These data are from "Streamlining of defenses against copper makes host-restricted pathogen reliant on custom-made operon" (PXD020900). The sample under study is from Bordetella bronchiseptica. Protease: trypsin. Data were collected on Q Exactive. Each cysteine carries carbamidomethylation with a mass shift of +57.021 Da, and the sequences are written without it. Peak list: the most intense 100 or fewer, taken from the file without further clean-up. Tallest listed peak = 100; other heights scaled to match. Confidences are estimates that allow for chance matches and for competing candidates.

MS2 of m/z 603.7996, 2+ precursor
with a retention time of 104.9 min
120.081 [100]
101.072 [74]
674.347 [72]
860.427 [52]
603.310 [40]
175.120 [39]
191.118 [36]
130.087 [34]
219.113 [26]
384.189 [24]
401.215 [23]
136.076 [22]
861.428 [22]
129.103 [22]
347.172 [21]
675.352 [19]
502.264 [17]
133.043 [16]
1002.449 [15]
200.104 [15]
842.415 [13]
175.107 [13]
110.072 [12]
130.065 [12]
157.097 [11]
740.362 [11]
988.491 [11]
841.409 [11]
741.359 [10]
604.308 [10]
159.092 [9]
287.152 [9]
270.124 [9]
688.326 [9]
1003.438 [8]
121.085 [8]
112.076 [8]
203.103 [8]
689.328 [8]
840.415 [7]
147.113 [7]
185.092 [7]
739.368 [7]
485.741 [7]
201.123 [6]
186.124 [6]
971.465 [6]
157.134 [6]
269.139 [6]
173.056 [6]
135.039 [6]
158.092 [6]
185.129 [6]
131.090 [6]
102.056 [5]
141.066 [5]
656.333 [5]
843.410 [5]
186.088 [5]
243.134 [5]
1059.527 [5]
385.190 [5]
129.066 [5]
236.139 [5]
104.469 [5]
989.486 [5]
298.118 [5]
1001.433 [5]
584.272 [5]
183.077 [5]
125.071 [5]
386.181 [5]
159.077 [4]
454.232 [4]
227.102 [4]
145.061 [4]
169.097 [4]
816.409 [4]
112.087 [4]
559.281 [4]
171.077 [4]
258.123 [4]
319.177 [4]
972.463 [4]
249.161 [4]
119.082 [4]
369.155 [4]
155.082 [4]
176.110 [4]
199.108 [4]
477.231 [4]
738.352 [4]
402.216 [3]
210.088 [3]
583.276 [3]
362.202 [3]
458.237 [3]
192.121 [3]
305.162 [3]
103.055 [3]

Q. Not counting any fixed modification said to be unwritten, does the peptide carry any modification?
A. No, none to report.

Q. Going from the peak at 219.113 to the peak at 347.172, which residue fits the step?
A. Spacing 128.059 -> glutamine (Q), residue mass 128.059.

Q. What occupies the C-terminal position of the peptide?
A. Arginine, R.

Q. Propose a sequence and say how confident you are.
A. {"FAQWATTPER": "99%"}

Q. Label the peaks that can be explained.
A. 101.07 -> imm. Q | 102.06 -> imm. E | 112.09 -> imm. R-NH3 | 120.08 -> imm. F | 121.09 -> imm. F isotope | 158.09 -> y1-NH3+ | 159.09 -> imm. W | 175.11 -> int(TT-CO) | 175.12 -> y1+ | 176.11 -> int(TT-CO) isotope | 185.09 -> int(TT-H2O) | 191.12 -> a2+ | 192.12 -> a2+ isotope | 199.11 -> int(TP) | 200.10 -> int(AQ) | 203.10 -> int(TT) | 219.11 -> b2+ | 227.10 -> int(PE) | 258.12 -> int(WA) | 319.18 -> a3+ | 347.17 -> b3+ | 384.19 -> y3-NH3+ | 385.19 -> y3-NH3+ isotope | 386.18 -> int(AQW) | 401.22 -> y3+ | 402.22 -> y3+ isotope | 485.74 -> y8-H2O++ | 502.26 -> y4+ | 656.33 -> y6-H2O+ | 674.35 -> y6+ | 675.35 -> y6+ isotope | 842.42 -> y7-H2O+ | 860.43 -> y7+ | 861.43 -> y7+ isotope | 971.47 -> y8-NH3+ | 972.46 -> y8-NH3+ isotope | 988.49 -> y8+ | 989.49 -> y8+ isotope | 1059.53 -> y9+

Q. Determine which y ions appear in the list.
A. y1, y3, y4, y6, y7, y8 and y9.

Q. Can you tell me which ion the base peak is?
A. The peak at m/z 120.081 belongs to imm. F, i.e. the immonium ion of phenylalanine.

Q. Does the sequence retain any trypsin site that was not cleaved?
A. Zero missed sites.

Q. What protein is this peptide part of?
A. ABC transporter, solute-binding protein (L490_4764, A0ABR4RG92), residues 329 to 338.